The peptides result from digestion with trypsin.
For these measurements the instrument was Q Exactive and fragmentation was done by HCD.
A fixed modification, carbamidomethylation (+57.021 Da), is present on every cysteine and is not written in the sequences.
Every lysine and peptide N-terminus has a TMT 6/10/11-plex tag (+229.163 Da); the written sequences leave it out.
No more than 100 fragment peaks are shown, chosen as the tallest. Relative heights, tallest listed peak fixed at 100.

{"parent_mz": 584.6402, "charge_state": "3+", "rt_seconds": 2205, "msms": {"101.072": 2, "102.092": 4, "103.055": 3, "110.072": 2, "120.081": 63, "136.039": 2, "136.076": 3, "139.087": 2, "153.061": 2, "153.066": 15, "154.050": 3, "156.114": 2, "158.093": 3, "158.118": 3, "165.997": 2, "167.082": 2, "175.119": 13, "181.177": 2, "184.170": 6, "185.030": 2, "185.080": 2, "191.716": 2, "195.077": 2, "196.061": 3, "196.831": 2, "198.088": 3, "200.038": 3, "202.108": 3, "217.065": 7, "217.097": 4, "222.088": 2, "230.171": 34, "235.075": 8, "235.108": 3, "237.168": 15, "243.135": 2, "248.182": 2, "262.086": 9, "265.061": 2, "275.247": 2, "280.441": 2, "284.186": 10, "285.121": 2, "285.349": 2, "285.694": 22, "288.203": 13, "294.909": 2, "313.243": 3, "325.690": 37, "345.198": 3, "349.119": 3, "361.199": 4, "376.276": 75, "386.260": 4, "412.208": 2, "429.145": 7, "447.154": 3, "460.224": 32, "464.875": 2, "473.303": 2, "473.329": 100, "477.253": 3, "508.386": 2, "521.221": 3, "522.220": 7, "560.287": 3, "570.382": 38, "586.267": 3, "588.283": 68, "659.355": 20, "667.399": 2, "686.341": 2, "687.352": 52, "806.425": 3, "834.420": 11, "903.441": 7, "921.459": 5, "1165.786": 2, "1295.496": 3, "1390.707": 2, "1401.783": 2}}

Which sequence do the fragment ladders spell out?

Charge 3+ and m/z 584.6402 put the neutral mass of the precursor at 1750.899 Da.

y-ion series, C-terminus onward, starting at 19.018 (water plus a proton):
y1 376.276: +357.258 = K(+229.16)
y2 473.329: +97.053 = P
y3 570.382: +97.053 = P
Delta (MH+ - last y): 1181.52 = a gap, left open

Here is the b series, read from the N-terminus and starting from a proton (1.007):
b1 345.198: +344.191 = D with the terminal +229.16
b2 460.224: +115.026 = D
b3 588.283: +128.059 = Q
b4 687.352: +99.069 = V
b5 834.420: +147.068 = F
b6 921.459: +87.039 = S

Between the cleavages of b 921.459 and y 570.382, by the precursor mass: 261.07 = possibly C(+57.02) + T, or M(+15.99) + N

The steps fix DDQVFS(261.07 Da)PPK, where a mass stands for residues that they leave open.

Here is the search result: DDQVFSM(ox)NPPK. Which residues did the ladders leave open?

261.07: M(ox)N, 261.078 by calculation
Total: 1750.897 Da calculated, 1750.899 Da from the precursor.

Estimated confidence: secure
Ion assignments: 101.07: imm Q, 120.08: imm F, 217.07: int SM(ox)-H2O, 217.10: int FS-H2O, 230.17: tag ion, 235.08: int SM(ox), 235.11: int FS, 237.17: y2++, 262.09: int M(ox)N, 285.69: y3++, 345.20: b1, 349.12: int SM(ox)N, 376.28: y1, 460.22: b2, 473.33: y2, 560.29: a3, 570.38: y3, 588.28: b3, 659.36: a4, 667.40: y4-NH3, 687.35: b4, 806.43: a5, 834.42: b5, 903.44: b6-H2O, 921.46: b6